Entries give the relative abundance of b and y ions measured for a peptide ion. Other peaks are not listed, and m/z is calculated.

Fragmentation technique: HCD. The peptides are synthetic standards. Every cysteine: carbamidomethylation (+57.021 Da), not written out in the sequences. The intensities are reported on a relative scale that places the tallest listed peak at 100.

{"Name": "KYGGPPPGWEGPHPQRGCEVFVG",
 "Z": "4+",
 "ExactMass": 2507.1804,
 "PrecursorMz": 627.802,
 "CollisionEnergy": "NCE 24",
 "mz": [954.944, 906.418, 877.907, 811.723, 784.867, 778.701, 754.388, 729.678, 720.346, 696.655, 669.316, 600.314, 535.259, 503.261, 470.737, 406.208, 377.698, 349.187, 322.176, 300.661, 252.134, 175.108, 136.074],
 "intensity": [13, 6, 4, 14, 2, 100, 3, 30, 6, 2, 1, 5, 1, 9, 2, 8, 1, 2, 1, 6, 2, 10, 1],
 "ion": ["y_17^2", "y_16^2", "y_15^2", "b_22^3", "y_14^2", "b_21^3", "b_8", "b_20^3", "y_13^2", "b_19^3", "y_18^3", "b_6", "b_10^2", "b_5", "b_9^2", "b_4", "b_8^2", "b_3", "y_3", "b_6^2", "b_5^2", "y_2", "imm Y"]}

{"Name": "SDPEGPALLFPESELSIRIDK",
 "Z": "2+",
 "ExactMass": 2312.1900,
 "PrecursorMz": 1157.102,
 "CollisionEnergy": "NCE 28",
 "mz": [1828.021, 1659.932, 1546.848, 1433.763, 1286.695, 1189.642, 1084.050, 1060.600, 1056.073, 1027.510, 1007.546, 943.025, 914.514, 880.441, 844.525, 773.927, 767.357, 731.441, 654.273, 644.409, 583.236, 531.325, 486.183, 429.162, 375.224, 203.066],
 "intensity": [1, 1, 8, 15, 30, 1, 2, 3, 100, 14, 1, 17, 9, 17, 2, 1, 13, 3, 5, 1, 1, 4, 3, 1, 1, 1],
 "ion": ["y_16", "y_14", "y_13", "y_12", "y_11", "y_10", "b_20^2", "y_9", "y_19^2", "b_10", "y_18^2", "y_17^2", "y_16^2", "b_9", "y_7", "y_13^2", "b_8", "y_6", "b_7", "y_5", "b_6", "y_4", "b_5", "b_4", "y_3", "b_2"]}

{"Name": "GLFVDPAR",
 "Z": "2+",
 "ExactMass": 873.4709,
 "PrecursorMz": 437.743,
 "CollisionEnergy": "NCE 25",
 "mz": [704.373, 557.304, 532.277, 458.236, 417.250, 352.690, 343.209, 318.181, 279.156, 246.156, 175.119, 171.113],
 "intensity": [98, 83, 1, 100, 4, 48, 81, 33, 1, 1, 4, 30],
 "ion": ["y_6", "y_5", "b_5", "y_4", "b_4", "y_6^2", "y_3", "b_3", "y_5^2", "y_2", "y_1", "b_2"]}